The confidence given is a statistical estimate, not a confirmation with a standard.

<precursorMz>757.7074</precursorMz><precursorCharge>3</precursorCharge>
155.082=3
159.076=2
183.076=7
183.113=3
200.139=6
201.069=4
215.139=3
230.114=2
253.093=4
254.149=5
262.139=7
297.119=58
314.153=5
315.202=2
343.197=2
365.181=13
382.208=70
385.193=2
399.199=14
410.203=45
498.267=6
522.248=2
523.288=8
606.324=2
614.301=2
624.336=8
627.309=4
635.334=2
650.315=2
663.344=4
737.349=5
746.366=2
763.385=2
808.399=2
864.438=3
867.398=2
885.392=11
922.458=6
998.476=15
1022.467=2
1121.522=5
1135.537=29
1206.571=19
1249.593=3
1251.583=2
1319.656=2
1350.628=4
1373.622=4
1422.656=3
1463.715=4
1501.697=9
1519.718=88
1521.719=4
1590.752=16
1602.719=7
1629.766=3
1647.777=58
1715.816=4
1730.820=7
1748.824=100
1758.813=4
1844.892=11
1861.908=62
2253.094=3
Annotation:
y2 262.139
y3 399.199
y4 498.267
y5 627.309
y7 885.392
y8 998.476
y9 1135.537
y10 1206.571
y11 1319.656
y12 1422.656
y13 1519.718
y14 1590.752
y15 1647.777
y16 1748.824
y17 1861.908
b2 183.076
b3 297.119
b4 410.203
b5 523.288
b6 624.336
y13-H2O 1501.697
y15-H2O 1629.766
y16-H2O 1730.820
y17-NH3 1844.892
y17-H2O++ 922.458
b6-H2O 606.324
b7-H2O 663.344
a2 155.082
a4 382.208
int. TG 159.076
int. PC 201.069
int. LT 215.139
int. TGA 230.114
int. HD 253.093
int. PCL 314.153
int. LTGA 343.197
int. APCL 385.193
int. PCLAH 522.248
int. PCLAHL 635.334
ID: (pyro)-QANILTGAPCLAHLEEEVHDK
Confidence: very high, 99%
Modified residues: cyclisation to pyroglutamate on the N-terminus; Formula: C98H155N27O33S; Calculated monoisotopic mass: 2270.1001 Da; Cleavages seen: 17 of 20; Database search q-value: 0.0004; From protein: Serine/threonine-protein kinase/endoribonuclease IRE2 (ERN2, Q76MJ5); Protein positions: 731-751; Residues the ladder does not order: Q1-A2, D20-K21

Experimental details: Organism(s): Homo sapiens. Sample conditions: strain: LS174T; material: colon epithelial cell line. Cleavage enzyme: trypsin. Which instrument? Q Exactive. Fragment m/z values are singly charged equivalents where a charge could be assigned, and as recorded otherwise.